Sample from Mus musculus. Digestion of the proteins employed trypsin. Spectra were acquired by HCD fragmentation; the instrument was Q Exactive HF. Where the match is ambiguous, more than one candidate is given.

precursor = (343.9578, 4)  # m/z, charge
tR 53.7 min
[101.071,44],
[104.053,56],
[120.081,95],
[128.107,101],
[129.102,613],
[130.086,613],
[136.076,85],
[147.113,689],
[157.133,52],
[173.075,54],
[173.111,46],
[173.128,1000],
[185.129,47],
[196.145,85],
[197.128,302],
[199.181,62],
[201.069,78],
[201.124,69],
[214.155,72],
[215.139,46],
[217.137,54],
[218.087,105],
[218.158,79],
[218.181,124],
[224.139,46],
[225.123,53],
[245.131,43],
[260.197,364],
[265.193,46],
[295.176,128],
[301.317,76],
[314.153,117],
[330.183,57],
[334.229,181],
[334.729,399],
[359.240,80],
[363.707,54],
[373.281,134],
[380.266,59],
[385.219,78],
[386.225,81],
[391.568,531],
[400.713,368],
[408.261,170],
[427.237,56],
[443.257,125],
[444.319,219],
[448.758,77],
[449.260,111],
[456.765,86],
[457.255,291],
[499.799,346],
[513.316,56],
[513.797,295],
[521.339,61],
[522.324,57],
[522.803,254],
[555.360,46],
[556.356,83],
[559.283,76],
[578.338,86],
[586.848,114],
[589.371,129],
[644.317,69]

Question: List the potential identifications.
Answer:
- SIMRLQDRLLK (confidence 99%)

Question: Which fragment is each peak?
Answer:
147.11  y(1)
260.20  y(2)
373.28  y(3)
265.19  y(4)^2
586.85  y(9)^2
391.57  y(9)^3
201.12  b(2)
129.10  y(1)-H2O
130.09  y(1)-NH3
578.34  y(9)-NH3^2
314.15  b(3)-H2O
173.13  a(2)
385.22  internal-DRL
101.07  imm(Q)
104.05  imm(M)

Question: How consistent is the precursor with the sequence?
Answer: The m/z calculates to 343.9578, so the error is 0.0 ppm.

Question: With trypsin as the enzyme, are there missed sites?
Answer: 2 missed, following R4 and R8.

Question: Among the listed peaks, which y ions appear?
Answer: y1, y2, y3, y4 and y9.

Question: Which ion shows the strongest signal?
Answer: That peak, m/z 173.128, is a(2): the first 2 residues (SI), charge 1+, minus CO.